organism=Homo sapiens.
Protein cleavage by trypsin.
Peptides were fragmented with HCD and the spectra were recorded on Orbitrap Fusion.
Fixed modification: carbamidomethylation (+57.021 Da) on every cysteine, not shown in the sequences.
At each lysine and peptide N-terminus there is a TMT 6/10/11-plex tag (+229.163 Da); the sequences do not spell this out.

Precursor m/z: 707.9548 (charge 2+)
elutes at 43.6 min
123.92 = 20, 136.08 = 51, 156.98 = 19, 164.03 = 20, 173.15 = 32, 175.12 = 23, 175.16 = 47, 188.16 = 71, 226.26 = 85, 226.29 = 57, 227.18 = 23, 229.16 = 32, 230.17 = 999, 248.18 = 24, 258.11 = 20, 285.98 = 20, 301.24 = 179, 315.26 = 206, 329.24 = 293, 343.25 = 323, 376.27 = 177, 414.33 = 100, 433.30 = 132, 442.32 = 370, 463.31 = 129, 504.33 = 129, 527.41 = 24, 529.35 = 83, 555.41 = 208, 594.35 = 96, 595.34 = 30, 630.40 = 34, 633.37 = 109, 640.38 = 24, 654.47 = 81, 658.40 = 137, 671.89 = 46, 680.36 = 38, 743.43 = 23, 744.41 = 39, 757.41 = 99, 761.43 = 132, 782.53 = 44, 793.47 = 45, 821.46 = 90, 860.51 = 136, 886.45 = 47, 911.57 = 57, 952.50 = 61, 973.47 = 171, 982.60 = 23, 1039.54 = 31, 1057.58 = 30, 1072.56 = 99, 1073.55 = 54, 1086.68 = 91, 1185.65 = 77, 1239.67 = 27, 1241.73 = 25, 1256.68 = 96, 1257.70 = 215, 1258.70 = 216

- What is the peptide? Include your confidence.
  VILVQEAGK
Match probability: 0.99

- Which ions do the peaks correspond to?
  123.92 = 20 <n/a>, 136.08 = 51 <n/a>, 156.98 = 19 <n/a>, 164.03 = 20 <n/a>, 173.15 = 32 <n/a>, 175.12 = 23 <n/a>, 175.16 = 47 <n/a>, 188.16 = 71 <n/a>, 226.26 = 85 <n/a>, 226.29 = 57 <n/a>, 227.18 = 23 <n/a>, 229.16 = 32 <n/a>, 230.17 = 999 <cleaved tag>, 248.18 = 24 <n/a>, 258.11 = 20 <n/a>, 285.98 = 20 <n/a>, 301.24 = 179 <a(1)>, 315.26 = 206 <n/a>, 329.24 = 293 <b(1)>, 343.25 = 323 <n/a>, 376.27 = 177 <y(1)>, 414.33 = 100 <a(2)>, 433.30 = 132 <y(2)>, 442.32 = 370 <b(2)>, 463.31 = 129 <n/a>, 504.33 = 129 <y(3)>, 527.41 = 24 <a(3)>, 529.35 = 83 <n/a>, 555.41 = 208 <b(3)>, 594.35 = 96 <n/a>, 595.34 = 30 <n/a>, 630.40 = 34 <n/a>, 633.37 = 109 <y(4)>, 640.38 = 24 <n/a>, 654.47 = 81 <b(4)>, 658.40 = 137 <n/a>, 671.89 = 46 <n/a>, 680.36 = 38 <n/a>, 743.43 = 23 <y(5)-H2O>, 744.41 = 39 <y(5)-NH3>, 757.41 = 99 <n/a>, 761.43 = 132 <y(5)>, 782.53 = 44 <b(5)>, 793.47 = 45 <n/a>, 821.46 = 90 <n/a>, 860.51 = 136 <y(6)>, 886.45 = 47 <n/a>, 911.57 = 57 <b(6)>, 952.50 = 61 <n/a>, 973.47 = 171 <n/a>, 982.60 = 23 <n/a>, 1039.54 = 31 <n/a>, 1057.58 = 30 <n/a>, 1072.56 = 99 <n/a>, 1073.55 = 54 <n/a>, 1086.68 = 91 <y(8)>, 1185.65 = 77 <n/a>, 1239.67 = 27 <n/a>, 1241.73 = 25 <n/a>, 1256.68 = 96 <n/a>, 1257.70 = 215 <n/a>, 1258.70 = 216 <n/a>

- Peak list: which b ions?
  b1, b2, b3, b4, b5 and b6.